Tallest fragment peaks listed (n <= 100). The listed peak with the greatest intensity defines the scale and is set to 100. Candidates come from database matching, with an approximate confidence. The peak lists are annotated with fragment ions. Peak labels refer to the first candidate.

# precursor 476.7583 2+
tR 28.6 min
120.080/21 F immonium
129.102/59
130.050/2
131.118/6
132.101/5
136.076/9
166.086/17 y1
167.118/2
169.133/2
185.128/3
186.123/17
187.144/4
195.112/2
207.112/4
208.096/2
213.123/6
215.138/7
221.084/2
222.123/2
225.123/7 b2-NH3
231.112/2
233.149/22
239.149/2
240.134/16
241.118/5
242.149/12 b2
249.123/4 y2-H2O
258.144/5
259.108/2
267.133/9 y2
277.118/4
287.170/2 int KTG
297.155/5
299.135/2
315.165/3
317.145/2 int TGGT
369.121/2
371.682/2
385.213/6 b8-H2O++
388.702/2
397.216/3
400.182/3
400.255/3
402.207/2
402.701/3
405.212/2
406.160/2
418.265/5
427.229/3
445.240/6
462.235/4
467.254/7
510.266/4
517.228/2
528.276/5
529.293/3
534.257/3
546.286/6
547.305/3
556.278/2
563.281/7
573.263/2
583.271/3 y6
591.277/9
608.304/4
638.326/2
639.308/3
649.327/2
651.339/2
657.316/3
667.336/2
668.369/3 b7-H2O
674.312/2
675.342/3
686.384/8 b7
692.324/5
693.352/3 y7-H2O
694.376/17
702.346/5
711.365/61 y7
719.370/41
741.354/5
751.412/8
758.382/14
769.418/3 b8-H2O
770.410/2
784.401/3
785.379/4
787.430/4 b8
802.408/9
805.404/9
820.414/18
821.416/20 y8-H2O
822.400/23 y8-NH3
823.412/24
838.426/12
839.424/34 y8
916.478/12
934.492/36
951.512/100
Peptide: IQKTGGTTF
Reliability: 99%
Elemental formula: C42H69N11O14
Calculated mass: 951.5025 Da
Error: -0.5 ppm
Share of listed intensity explained: 27%
Bonds covered: 5 of 8
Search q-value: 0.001
Neutral mass: 951.502 Da
Order taken from the database: T4-T7
Likely also present: KEFEGKTL (2+, m/z 476.26): y1 132.101, y2 233.149, b2 258.144, b3 405.212, y4 418.265, b4 534.257, y5 547.305, b5 591.277, y6 694.376, b6 719.370, b7 820.414

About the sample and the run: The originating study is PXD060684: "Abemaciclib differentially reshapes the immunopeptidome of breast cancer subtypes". Taxon: Homo sapiens. Sample conditions: strain: CAMA-1; material: cell line; health: breast adenocarcinoma (HR+); treatment: abemaciclib. Data were acquired on peptides that had not been treated with a protease. The instrument used was LTQ FT.